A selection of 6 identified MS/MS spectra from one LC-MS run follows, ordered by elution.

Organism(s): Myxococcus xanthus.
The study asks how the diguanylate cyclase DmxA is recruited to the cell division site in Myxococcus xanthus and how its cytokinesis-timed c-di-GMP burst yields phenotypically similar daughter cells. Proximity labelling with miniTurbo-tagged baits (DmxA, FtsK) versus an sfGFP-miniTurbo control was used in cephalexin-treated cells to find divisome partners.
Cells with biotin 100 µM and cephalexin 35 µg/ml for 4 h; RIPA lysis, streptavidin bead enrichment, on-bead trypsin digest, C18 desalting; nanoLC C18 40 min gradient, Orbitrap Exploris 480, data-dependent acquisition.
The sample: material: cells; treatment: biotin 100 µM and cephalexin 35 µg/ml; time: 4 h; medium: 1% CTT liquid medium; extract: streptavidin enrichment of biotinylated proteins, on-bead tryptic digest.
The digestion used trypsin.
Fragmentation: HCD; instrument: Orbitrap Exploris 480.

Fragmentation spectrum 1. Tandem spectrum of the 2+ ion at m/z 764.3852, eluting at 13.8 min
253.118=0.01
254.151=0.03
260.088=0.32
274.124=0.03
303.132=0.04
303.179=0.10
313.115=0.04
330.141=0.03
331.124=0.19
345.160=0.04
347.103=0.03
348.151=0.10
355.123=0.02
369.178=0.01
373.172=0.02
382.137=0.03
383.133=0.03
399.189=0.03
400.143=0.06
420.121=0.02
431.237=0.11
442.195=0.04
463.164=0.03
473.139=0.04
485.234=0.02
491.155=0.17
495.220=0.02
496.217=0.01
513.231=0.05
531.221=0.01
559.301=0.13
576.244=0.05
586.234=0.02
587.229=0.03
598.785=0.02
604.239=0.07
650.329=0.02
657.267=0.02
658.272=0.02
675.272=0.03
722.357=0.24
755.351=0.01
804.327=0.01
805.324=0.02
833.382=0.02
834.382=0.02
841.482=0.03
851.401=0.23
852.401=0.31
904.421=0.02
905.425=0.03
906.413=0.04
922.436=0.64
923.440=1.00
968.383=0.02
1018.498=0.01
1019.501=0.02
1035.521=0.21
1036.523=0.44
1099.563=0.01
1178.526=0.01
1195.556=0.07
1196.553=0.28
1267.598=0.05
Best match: DLAEEEPREIQAK
Conf.: 90%
Elemental formula: C64H106N18O25 | Calculated monoisotopic mass: 1526.7577 Da | Explained intensity: 12% | Precursor neutral mass: 1526.756 Da
Fragment ions:
y(11)^2	650.329
y(7)	841.482
b(8)-H2O	922.436
y(9)	1099.563
Further peaks fit a co-eluting peptide: SGDAC[Carbamidomethyl]IAEYQQAGR (2+, m/z 763.34): b(3) 260.088, y(3) 303.179, b(4) 331.124, y(4) 431.237, b(5) 491.155, b(6) 604.239, b(7) 675.272, y(6) 722.357, y(7) 851.401, y(9) 1035.521, y(10) 1195.556

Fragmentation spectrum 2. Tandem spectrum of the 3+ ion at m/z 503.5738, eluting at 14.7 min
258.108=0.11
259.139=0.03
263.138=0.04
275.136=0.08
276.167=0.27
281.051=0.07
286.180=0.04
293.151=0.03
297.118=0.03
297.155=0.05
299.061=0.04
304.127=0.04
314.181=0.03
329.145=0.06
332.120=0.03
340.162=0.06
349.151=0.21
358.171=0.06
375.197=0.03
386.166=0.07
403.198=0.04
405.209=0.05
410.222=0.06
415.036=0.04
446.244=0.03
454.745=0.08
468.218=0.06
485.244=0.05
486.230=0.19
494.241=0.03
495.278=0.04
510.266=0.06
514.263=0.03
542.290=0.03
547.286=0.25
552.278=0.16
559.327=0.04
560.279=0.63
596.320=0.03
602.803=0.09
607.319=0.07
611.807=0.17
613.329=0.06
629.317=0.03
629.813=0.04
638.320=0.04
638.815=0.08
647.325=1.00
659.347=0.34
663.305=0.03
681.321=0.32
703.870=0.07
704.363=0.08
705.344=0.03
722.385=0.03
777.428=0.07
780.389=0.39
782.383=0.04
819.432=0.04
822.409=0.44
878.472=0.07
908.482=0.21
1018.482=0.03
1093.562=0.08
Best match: FRGHSMADPATYR
Conf.: 90%
Elemental formula: C65H97N21O19S | Calculated monoisotopic mass: 1507.6990 Da | Explained intensity: 7% | Precursor neutral mass: 1507.700 Da
Fragment ions:
b(5)^2	293.151
y(4)	510.266
y(5)	607.319
y(12)^2	681.321
Further peaks fit a co-eluting peptide: TLAEGQKVEFETR (3+, m/z 503.26): y(2) 276.167, y(3) 405.209, y(4) 552.278, y(6) 780.389, y(7) 908.482, y(9) 1093.562

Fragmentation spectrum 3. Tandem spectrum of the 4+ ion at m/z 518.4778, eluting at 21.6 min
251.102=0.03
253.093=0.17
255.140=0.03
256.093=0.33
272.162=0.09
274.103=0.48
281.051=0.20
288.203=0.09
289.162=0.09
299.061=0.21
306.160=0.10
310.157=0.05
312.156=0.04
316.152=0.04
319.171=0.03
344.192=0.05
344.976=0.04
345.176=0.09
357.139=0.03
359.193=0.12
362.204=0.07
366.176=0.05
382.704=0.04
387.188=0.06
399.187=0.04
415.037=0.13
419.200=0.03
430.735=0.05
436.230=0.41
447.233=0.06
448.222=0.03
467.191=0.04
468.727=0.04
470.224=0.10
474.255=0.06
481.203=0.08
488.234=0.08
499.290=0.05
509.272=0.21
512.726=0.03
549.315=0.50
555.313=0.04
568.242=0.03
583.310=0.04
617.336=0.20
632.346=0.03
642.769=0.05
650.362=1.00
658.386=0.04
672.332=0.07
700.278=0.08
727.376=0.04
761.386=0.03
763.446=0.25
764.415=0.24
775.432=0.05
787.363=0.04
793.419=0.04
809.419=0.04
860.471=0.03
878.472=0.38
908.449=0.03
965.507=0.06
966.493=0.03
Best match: DHLDYHKDMEDYFQSK
Conf.: 90%
Elemental formula: C91H127N23O31S | Calculated monoisotopic mass: 2069.8789 Da | Explained intensity: 14% | Precursor neutral mass: 2069.882 Da
Fragment ions:
b(2)	253.093
y(4)^2	255.140
y(3)-H2O	344.192
y(3)-NH3	345.176
y(3)	362.204
b(3)	366.176
b(11)^3	467.191
b(4)	481.203
y(4)	509.272
b(8)^2	512.726
b(10)^2	642.769
y(5)	672.332
b(11)^2	700.278
y(6)	787.363
Further peaks fit a co-eluting peptide: ASDLTIFNR (2+, m/z 518.77): b(3) 274.103, y(2) 289.162, b(4) 387.188, y(3) 436.230, b(5) 488.234, y(4) 549.315, y(5) 650.362, y(6) 763.446, y(7) 878.472, y(8) 965.507

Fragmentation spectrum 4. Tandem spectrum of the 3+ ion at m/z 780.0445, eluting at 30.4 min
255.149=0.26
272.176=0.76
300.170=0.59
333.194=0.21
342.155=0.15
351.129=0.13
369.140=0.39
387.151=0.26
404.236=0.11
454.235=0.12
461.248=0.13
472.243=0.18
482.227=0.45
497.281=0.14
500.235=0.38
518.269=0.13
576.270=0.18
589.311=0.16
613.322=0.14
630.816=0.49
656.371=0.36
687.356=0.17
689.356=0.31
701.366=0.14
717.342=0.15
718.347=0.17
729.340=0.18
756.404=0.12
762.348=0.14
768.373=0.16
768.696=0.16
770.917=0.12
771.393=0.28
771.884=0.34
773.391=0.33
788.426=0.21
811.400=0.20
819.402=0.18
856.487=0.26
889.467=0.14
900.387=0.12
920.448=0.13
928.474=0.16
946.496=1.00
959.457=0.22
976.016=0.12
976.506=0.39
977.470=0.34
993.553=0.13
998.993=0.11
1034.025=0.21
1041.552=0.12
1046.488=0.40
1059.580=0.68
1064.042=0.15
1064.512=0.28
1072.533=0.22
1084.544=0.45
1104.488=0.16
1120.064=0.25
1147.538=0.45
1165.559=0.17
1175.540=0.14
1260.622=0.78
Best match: GHFDFISTGGYYHSLPGDVLR
Conf.: 90%
Elemental formula: C108H152N28O31 | Calculated monoisotopic mass: 2337.1178 Da | Explained intensity: 13% | Precursor neutral mass: 2337.112 Da
Fragment ions:
b(3)	342.155
y(9)^2	497.281
y(6)	656.371
b(6)	717.342
y(15)^2	811.400
y(8)	856.487
y(9)-NH3	976.506
y(9)	993.553
y(18)^2	998.993
y(19)^2	1072.533

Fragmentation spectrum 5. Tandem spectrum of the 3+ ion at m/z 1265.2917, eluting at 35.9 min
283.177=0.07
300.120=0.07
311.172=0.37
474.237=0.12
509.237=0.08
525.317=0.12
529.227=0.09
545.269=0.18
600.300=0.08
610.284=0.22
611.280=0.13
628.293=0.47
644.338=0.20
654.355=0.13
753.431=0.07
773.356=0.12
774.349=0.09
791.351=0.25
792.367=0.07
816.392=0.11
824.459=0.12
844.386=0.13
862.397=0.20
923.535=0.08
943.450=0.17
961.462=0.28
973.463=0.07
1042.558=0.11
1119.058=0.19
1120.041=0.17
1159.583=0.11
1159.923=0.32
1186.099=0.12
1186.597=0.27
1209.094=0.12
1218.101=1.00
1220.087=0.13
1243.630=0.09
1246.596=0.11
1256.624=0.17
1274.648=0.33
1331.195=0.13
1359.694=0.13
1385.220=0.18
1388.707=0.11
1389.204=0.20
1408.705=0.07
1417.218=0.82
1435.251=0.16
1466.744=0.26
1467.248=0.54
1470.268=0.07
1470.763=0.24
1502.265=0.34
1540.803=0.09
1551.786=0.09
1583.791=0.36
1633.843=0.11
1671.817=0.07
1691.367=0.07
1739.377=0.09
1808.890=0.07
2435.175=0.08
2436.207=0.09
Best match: TSEPNVYAVGDIIPTPM[Oxidation]LAHMASAEC[Carbamidomethyl]VVAVEHIAGK
Conf.: 98%
Elemental formula: C165H265N43O53S3 | Calculated monoisotopic mass: 3792.8525 Da | Explained intensity: 82% | Precursor neutral mass: 3792.853 Da
Fragment ions:
b(3)-H2O	300.120
int PNV	311.172
int PNVY	474.237
y(5)	525.317
b(5)	529.227
a(6)	600.300
b(6)-H2O	610.284
b(6)	628.293
int PNVYAV	644.338
y(6)	654.355
y(7)	753.431
b(7)-H2O	773.356
b(7)	791.351
y(8)	824.459
b(8)-H2O	844.386
b(8)	862.397
y(9)	923.535
b(9)-H2O	943.450
b(9)	961.462
y(21)^2	1119.058
y(33)^3	1159.583
y(33)^3+i	1159.923
y(23)-CH4SO^2	1186.099
y(23)-CH4SO^2+i	1186.597
y(23)-H2O^2	1209.094
y(23)^2	1218.101
b(12)	1246.596
y(24)^2	1274.648
y(25)^2	1331.195
b(13)	1359.694
y(27)-CH4SO^2	1385.220
y(26)^2	1388.707
y(26)^2+i	1389.204
y(27)-NH3^2	1408.705
y(27)^2	1417.218
y(28)^2	1466.744
y(28)^2+i	1467.248
y(29)-CH4SO^2	1470.268
y(29)-CH4SO^2+i	1470.763
y(29)^2	1502.265
y(15)	1540.803
y(30)^2	1583.791
y(16)	1671.817
y(17)	1808.890
y(23)	2435.175

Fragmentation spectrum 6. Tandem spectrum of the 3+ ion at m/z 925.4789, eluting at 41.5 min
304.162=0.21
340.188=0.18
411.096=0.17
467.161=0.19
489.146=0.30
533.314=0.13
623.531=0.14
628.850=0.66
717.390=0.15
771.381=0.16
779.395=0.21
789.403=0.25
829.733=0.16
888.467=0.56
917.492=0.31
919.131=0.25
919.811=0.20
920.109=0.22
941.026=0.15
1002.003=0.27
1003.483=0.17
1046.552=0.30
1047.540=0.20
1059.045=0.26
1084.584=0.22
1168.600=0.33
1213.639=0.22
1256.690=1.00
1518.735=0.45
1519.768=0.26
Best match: [Gln->pyro-Glu]-QVAEGALHVPVEGTFPLESIQEALTR
Conf.: 90%
Elemental formula: C124H196N32O40 | Calculated monoisotopic mass: 2773.4287 Da | Explained intensity: 56% | Precursor neutral mass: 2773.415 Da
Fragment ions:
int PLE	340.188
y(11)^2	628.850
y(6)	717.390
b(8)-H2O	771.381
b(8)	789.403
b(9)	888.467
y(8)	917.492
p-NH3^3	919.811
y(9)	1046.552
b(11)	1084.584
b(12)	1213.639
y(11)	1256.690
b(15)	1518.735